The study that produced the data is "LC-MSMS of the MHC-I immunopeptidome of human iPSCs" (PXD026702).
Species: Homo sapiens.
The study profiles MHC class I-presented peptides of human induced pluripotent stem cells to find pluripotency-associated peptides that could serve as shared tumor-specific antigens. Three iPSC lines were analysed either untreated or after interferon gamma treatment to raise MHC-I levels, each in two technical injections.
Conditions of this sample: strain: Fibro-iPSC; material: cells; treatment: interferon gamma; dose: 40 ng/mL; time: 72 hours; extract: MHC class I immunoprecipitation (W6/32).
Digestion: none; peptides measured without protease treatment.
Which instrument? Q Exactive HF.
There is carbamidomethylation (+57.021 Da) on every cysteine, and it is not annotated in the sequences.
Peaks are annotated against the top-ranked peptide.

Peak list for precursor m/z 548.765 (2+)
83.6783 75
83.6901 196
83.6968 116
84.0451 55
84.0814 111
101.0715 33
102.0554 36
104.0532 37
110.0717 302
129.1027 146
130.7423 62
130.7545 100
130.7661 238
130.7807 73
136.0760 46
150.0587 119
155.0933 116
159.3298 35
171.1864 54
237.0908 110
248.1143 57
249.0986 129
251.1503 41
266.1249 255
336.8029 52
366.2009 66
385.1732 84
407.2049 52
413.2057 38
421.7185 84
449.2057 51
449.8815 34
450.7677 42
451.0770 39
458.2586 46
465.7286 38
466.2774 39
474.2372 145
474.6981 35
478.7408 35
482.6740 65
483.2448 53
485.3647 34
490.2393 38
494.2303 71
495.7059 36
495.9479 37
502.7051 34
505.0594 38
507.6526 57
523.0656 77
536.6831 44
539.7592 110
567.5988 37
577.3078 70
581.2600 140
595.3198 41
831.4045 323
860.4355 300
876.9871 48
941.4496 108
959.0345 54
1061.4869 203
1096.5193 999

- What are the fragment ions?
  E-18 immonium 84.05, K-17 immonium 84.08, Q immonium 101.07, E immonium 102.06, M immonium 104.05, H immonium 110.07, y1 150.06, y2 237.09, b2-18 248.11, b2-17 249.10, b2 266.12, b6(2+) 366.20, b3-18 385.17, y7-18(2+) 407.20, b7-18(2+) 421.72, int. LSKE 458.26, b8-17(2+) 465.73, int. HLSK 466.28, b8(2+) 474.24, y4 494.23, prec-18(2+) 539.76, y5 581.26, y7 831.40, b7 860.44, y8-18 941.45, prec 1096.52

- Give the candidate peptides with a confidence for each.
  HQHLSKESM, firm, 99%

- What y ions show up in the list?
  y1, y2, y4, y5 and y7.